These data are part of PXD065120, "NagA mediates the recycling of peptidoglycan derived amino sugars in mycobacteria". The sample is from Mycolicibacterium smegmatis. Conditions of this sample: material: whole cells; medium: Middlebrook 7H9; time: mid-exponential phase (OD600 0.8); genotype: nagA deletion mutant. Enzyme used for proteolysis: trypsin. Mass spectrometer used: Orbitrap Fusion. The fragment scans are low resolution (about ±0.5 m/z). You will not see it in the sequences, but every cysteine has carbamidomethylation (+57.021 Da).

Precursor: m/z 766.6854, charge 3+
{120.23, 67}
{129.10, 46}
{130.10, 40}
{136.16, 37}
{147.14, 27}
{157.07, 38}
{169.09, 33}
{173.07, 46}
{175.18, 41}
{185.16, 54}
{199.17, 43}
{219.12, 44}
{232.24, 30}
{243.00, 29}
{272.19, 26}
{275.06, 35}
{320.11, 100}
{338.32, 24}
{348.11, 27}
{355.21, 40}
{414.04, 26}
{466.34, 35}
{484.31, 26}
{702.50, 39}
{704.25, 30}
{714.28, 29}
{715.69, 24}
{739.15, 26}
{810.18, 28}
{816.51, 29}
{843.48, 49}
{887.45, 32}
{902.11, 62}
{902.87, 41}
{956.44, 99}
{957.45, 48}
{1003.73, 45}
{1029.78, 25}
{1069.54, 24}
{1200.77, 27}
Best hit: DGFVFGEAGAM(+15.99)MIIETEEHAK
Reliability: medium
Other candidates: DGFVFGEAGAMM(+15.99)IIETEEHAK [very low]
The site of the modification is ambiguous.
Protein: 3-oxoacyl-(Acyl-carrier-protein) synthase 1 KasA (kasA, I7FPP0)
Neutral mass: 2297.034 Da
Peak assignments for the first candidate: {"y1 +K": 147.14, "y3 +HA": 355.21, "y4 +E": 484.31, "y4++": 243.00, "y6 +TE": 714.28, "y8 +IE": 956.44, "y9 +I": 1069.54, "y10 +M": 1200.77, "b2 +DG": 173.07, "b3 +F": 320.11, "y1-H2O": 129.10, "y7 or b16++": 843.48, "F immonium": 120.23, "y8 isotope": 957.45}